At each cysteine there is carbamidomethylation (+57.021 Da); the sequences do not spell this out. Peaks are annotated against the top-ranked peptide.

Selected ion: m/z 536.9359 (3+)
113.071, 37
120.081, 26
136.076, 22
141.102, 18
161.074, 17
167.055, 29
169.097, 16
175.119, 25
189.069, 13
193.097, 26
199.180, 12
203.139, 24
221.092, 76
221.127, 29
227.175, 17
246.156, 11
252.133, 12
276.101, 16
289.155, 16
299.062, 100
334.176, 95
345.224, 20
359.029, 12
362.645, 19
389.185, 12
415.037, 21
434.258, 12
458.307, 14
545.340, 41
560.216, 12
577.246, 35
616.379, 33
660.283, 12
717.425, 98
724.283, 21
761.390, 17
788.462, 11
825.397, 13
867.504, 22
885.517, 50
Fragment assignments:
- 717.43: y7
- 885.52: y9
- 545.34: y5
- 577.25: b5
- 616.38: y6
- 175.12: y1
- 867.50: y9-H2O
- 724.28: b6
- 345.22: y3
- 161.07: a2
- 458.31: y4
- 189.07: b2
- 660.28: b6-CH4SO
- 389.19: internal-M[Oxidation]QL
- 434.26: y9-H2O^2
- 560.22: b5-NH3
- 788.46: y8
- 246.16: y2
Sequence: GMM[Oxidation]QLM[Oxidation]PATASLVAR
Probability: 90%
Alternatives: GM[Oxidation]MQLM[Oxidation]PATASLVAR [5%]
The fragments leave the site open.
Molecular formula: C66H117N19O21S3; Matched intensity: 41%; Neutral mass: 1607.786 Da; Residues the ladder does not order: G1-M2, M3-L5

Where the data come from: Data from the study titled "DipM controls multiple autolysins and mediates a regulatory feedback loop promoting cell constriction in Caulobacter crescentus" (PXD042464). The sample originates from Caulobacter vibrioides. The study maps protein interaction partners of the cell-division regulator DipM and its autolysin targets in Caulobacter crescentus by crosslinking co-immunoprecipitation and mass spectrometry. These runs belong to the SdpA-FLAG bait experiment, in which the FLAG-tagged lytic transglycosylase SdpA is compared with an untagged SdpA control strain. The sample: strain: NA1000 derivative; material: cells; extract: anti-FLAG co-immunoprecipitation after formaldehyde crosslinking. Protease used: trypsin. Mass spectrometer Q Exactive Plus, fragmentation HCD.